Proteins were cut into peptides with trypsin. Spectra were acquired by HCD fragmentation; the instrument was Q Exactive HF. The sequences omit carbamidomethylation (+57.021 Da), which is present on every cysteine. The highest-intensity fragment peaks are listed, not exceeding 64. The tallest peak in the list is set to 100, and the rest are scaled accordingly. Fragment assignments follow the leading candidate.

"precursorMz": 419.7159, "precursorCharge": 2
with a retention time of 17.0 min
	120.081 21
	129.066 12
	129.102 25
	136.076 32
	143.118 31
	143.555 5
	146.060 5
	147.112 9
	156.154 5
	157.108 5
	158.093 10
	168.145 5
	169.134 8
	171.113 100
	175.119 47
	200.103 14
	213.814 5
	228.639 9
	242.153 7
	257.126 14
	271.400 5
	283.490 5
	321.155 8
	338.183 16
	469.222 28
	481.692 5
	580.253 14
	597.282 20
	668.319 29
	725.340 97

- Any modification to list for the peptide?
  No modification to report.

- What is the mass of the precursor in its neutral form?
  The m/z less the proton mass (1.00728), all multiplied by 2, is 837.417 Da.

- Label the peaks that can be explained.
  175.119 -> y1; 338.183 -> y2; 469.222 -> y3; 597.282 -> y4; 668.319 -> y5; 725.340 -> y6; 171.113 -> b2; 242.153 -> b3; 157.108 -> y1-H2O; 158.093 -> y1-NH3; 321.155 -> y2-NH3; 580.253 -> y4-NH3; 143.118 -> a2; 129.066 -> internal-GA; 200.103 -> internal-AQ; 257.126 -> internal-GAQ; 136.076 -> imm(Y)

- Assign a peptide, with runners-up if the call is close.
  LGAQMYR (0.99)

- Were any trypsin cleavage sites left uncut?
  Count: 0.

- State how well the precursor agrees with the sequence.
  The theoretical m/z is 419.7156, which gives an error of +0.6 ppm.

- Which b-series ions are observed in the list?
  b2 and b3.